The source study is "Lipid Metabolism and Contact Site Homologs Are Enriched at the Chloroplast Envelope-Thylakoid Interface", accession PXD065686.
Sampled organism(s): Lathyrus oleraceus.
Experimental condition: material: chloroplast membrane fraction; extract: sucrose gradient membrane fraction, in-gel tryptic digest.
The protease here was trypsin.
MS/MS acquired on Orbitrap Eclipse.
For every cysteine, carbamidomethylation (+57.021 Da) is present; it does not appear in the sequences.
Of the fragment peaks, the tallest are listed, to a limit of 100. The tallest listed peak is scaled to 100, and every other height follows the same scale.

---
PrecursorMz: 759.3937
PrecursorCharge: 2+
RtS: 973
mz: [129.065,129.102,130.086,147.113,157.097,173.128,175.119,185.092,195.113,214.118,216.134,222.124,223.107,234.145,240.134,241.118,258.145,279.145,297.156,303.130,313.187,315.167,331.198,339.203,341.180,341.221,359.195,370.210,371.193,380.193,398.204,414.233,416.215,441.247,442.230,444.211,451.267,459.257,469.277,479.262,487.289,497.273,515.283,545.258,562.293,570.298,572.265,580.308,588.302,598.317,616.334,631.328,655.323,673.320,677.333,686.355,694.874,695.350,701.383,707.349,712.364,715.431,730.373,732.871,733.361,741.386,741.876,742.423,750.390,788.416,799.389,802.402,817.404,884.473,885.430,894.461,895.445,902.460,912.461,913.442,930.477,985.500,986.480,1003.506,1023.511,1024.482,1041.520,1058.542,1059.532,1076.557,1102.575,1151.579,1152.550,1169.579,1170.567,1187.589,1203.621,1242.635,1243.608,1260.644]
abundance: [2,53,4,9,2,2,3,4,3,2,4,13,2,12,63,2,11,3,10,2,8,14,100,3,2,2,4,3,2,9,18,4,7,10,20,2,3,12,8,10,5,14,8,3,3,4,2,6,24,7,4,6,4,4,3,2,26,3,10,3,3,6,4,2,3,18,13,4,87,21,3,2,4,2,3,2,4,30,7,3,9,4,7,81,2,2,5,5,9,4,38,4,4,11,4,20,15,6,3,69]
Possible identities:
* EKGTVTNSIEQPSK - 99%
PTMs: none | Monoisotopic mass: 1516.7733 Da | Explained intensity: 81% | From protein: Transmembrane protein (KIW84_042992, A0A9D4XG29) | Species: Pisum sativum
Peak annotations: [(331.20, "y3"), (750.39, "p-H2O(2+)"), (1003.51, "y9"), (1260.64, "y12"), (240.13, "b2-H2O"), (129.10, "y1-H2O"), (1102.58, "y10"), (902.46, "y8"), (694.87, "y13(2+)"), (588.30, "y5"), (788.42, "y7"), (1187.59, "b11"), (442.23, "y4-NH3"), (398.20, "b4-H2O"), (1203.62, "y11"), (315.17, "b3"), (497.27, "b5-H2O"), (459.26, "y4"), (234.15, "y2"), (1169.58, "b11-H2O"), (258.15, "b2"), (701.38, "y6"), (297.16, "b3-H2O"), (441.25, "y4-H2O"), (1059.53, "b10"), (147.11, "y1"), (515.28, "b5"), (313.19, "y3-H2O"), (416.22, "b4"), (598.32, "b6-H2O"), (986.48, "y9-NH3"), (1242.64, "y12-H2O"), (1041.52, "b10-H2O"), (487.29, "a5"), (730.37, "b7"), (130.09, "y1-NH3"), (985.50, "y9-H2O"), (1170.57, "b11-NH3"), (817.40, "b8"), (216.13, "y2-H2O"), (185.09, "internal-PS"), (359.20, "internal-GTVT"), (616.33, "b6"), (885.43, "y8-NH3"), (712.36, "b7-H2O"), (799.39, "b8-H2O"), (1243.61, "y12-NH3"), (677.33, "b13-H2O(2+)"), (157.10, "internal-PS-CO"), (444.21, "internal-NSIE"), (371.19, "internal-IEQ"), (303.13, "internal-TNS"), (241.12, "b2-NH3")]